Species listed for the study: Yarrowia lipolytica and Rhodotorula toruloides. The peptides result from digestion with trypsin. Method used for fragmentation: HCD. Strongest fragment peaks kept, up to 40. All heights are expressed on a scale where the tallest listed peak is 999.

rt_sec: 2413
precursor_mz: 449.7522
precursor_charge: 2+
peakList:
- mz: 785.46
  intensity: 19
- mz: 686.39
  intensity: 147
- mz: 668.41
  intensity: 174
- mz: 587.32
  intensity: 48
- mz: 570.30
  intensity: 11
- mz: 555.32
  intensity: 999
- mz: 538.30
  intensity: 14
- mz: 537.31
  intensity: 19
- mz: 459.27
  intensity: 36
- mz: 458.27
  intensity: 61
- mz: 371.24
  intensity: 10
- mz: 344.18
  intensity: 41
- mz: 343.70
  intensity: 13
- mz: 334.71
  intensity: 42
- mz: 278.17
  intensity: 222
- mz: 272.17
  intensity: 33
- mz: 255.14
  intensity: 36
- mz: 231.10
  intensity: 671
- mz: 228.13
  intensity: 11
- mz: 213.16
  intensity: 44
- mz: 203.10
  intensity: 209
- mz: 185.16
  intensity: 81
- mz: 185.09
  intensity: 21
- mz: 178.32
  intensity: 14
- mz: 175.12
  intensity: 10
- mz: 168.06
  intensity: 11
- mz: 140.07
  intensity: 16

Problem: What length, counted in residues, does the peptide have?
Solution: 8 residues in total.

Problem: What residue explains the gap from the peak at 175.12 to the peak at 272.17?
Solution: Observed difference: 97.05. Matching residue: proline (P). Residue mass: 97.05.

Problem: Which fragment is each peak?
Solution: 175.12 [y1], 185.09 [int. PS], 203.10 [a2], 231.10 [b2], 255.14 [y2-NH3], 272.17 [y2], 278.17 [y5^2+], 334.71 [y6^2+], 344.18 [b3], 371.24 [y3], 458.27 [y4], 537.31 [y5-H2O], 538.30 [y5-NH3], 555.32 [y5], 668.41 [y6]

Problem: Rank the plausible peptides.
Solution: TEIPSVPR, high, 99%

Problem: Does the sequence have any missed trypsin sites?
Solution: No.

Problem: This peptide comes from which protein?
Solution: TBP-associated factor 6 (RHTO0S_07e08306g, A0A061B0U2, Rhodotorula toruloides), residues 118 to 125 (other genes whose proteins hold it: 3).

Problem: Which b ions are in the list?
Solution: b2 and b3.